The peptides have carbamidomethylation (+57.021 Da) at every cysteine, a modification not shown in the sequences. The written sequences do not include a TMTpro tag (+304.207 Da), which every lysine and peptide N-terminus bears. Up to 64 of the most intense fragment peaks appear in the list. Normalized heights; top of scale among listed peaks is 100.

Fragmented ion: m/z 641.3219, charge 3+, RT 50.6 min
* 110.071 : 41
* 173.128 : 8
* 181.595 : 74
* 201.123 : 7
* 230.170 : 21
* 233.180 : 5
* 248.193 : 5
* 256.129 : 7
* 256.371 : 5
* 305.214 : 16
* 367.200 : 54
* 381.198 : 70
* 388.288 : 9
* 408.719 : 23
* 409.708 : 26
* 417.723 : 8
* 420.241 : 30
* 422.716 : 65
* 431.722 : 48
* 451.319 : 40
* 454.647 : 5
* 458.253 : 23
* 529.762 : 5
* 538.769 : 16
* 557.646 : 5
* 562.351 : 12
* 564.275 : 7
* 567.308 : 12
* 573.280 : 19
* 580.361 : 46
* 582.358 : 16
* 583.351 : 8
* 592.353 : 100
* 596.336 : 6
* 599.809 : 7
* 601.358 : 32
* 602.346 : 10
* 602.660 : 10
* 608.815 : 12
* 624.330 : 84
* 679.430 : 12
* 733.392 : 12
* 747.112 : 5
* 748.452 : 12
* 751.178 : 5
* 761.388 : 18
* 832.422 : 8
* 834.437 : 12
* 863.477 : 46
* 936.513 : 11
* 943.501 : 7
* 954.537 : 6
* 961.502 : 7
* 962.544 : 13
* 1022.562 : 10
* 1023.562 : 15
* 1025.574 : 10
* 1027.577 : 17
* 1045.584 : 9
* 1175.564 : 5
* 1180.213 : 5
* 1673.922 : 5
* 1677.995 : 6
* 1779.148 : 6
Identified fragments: {"imm. H": 110.071, "internal-TV-CO": 173.128, "internal-TV": 201.123, "whole tag": 305.214, "b4 2+": 381.198, "b1": 420.241, "b5-H2O 2+": 422.716, "b5 2+": 431.722, "y1": 451.319, "b7-H2O 2+": 529.762, "b7 2+": 538.769, "y2-H2O": 562.351, "b2": 567.308, "b8-H3PO4 2+": 573.280, "y2": 580.361, "a3": 596.336, "b3": 624.330, "y3": 679.430, "a4": 733.392, "y4-H3PO4": 748.452, "b4": 761.388, "y5-H3PO4": 863.477, "b6-H2O": 943.501, "b6": 961.502, "y6-H3PO4": 962.544}
Leading candidate: DFGHTVDS[+79.9663]VEK [firm, 99%]
PTMs: phosphorylation on S8
Calculated monoisotopic mass: 1920.9480 Da
Error: -2.1 ppm
Explained intensity: 52%
Bonds covered: 10 of 10
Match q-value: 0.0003
Protein match: Spectrin beta chain, erythrocytic (Sptb, P15508)
Residues whose order the peaks leave open: none

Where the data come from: Taxon: Mus musculus. Recorded for this sample: strain: Collaborative Cross strains (mixed in multiplex); material: heart; treatment: fasted 6 hours; extract: Fe-NTA phosphopeptide enrichment; multiplexed samples: male and female mice of 58 Collaborative Cross strains plus pooled reference. The proteins were cleaved with trypsin. Fragmentation = HCD.